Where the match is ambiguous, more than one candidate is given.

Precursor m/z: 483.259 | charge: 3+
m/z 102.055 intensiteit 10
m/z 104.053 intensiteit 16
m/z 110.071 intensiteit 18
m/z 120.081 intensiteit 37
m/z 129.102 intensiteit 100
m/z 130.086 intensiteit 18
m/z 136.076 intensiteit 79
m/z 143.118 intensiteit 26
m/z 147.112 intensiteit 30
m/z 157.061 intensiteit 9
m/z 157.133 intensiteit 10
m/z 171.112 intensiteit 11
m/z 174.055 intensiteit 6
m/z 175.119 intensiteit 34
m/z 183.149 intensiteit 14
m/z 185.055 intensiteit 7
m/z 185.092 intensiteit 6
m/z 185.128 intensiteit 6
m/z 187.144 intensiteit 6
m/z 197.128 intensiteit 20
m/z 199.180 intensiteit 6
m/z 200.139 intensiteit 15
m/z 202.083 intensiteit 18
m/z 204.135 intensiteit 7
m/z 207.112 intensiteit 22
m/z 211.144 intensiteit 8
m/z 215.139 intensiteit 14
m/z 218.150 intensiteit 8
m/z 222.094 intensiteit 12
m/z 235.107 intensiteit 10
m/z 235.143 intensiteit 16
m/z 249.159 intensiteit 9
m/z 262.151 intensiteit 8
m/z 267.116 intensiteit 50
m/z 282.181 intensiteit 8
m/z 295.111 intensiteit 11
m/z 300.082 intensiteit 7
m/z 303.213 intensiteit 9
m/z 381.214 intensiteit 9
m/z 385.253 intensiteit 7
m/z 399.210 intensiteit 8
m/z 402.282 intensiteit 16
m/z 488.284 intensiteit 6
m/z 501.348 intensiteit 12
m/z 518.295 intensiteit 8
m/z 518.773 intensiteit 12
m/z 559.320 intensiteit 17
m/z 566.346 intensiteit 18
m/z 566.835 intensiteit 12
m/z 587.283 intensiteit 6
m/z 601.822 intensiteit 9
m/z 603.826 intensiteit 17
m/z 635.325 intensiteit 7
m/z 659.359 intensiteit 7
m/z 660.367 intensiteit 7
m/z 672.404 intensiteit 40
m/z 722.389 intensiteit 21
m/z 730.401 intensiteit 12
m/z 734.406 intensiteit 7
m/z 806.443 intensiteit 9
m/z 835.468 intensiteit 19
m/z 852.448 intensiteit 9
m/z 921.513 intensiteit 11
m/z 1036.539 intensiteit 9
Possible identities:
1) SNDPLAKPMIYAK - very high
Modified residues: none | Monoisotopic mass: 1446.7541 Da | Protein match: Glucose-methanol-choline oxidoreductase N-terminal domain-containing protein (A0A7M7G9C6) | Location: 457-469 | Measured neutral mass: 1446.755 Da | Residues the ladder does not order: S1-N2, D3-L5, A6-K7, P8-I10
Assigned peaks: y1 147.112; y2 218.150; y3 381.214; y6 722.389; y8 921.513; b2 202.083; y1-H2O 129.102; y1-NH3 130.086; y2-H2O 200.139; b2-NH3 185.055; b3-NH3 300.082; internal PLA 282.181; immonium M 104.053; immonium Y 136.076

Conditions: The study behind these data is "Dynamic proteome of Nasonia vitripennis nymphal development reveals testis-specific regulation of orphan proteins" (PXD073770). Sample source (organism): Nasonia vitripennis. Proteins were cut into peptides with trypsin. Mass spectrometer: Q Exactive HF.